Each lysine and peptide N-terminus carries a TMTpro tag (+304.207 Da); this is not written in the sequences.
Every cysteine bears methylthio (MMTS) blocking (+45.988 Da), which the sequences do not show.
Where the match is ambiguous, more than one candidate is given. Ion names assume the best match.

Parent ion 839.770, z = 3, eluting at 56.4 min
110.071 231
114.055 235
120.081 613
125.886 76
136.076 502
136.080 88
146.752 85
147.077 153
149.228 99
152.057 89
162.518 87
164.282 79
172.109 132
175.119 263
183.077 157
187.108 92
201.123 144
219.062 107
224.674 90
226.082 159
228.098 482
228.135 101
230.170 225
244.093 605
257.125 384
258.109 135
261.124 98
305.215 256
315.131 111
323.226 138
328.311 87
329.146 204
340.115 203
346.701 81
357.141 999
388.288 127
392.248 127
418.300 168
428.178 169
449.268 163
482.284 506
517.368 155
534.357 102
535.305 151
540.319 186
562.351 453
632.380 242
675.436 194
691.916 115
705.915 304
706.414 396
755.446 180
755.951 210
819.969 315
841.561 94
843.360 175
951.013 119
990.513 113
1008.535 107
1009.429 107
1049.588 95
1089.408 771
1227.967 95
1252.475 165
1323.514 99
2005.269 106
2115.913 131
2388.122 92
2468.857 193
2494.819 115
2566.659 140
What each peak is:
147.08	y2+ +AG
418.30	b1+ +L
517.37	b2+ +V
540.32	b7++
632.38	b9++ +IA
705.92	b10++ +F
755.45	b11++ +V
819.97	b12++ +E
951.01	b14++ +FD
257.13	y3-H2O+
258.11	y3-NH3+
110.07	H immonium
120.08	F immonium
305.22	tag ion
706.41	b10++ isotope
755.95	b11++ isotope
Top candidate: LVPGRHDIAFVEFDNEVQAG
Confidence: probable, 90%
Molecular formula: C107[13C]7H174N28[15N]2O34
Calculated monoisotopic mass: 2516.2984 Da
Protein: U1 small nuclear ribonucleoprotein A (SNRPA, P09012)
Specificity: one end was not made by the enzyme
Order not fixed by the main ion series: P3-D7, I8-A9, F13-D14, N15-Q18, A19-G20

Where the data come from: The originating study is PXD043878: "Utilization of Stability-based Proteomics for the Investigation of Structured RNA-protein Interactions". Organism of origin: Homo sapiens. Recorded for this sample: strain: LNCaP; material: nuclear lysate. Enzymatic digestion was performed using trypsin. Spectra were recorded on Orbitrap Exploris 480 using HCD fragmentation.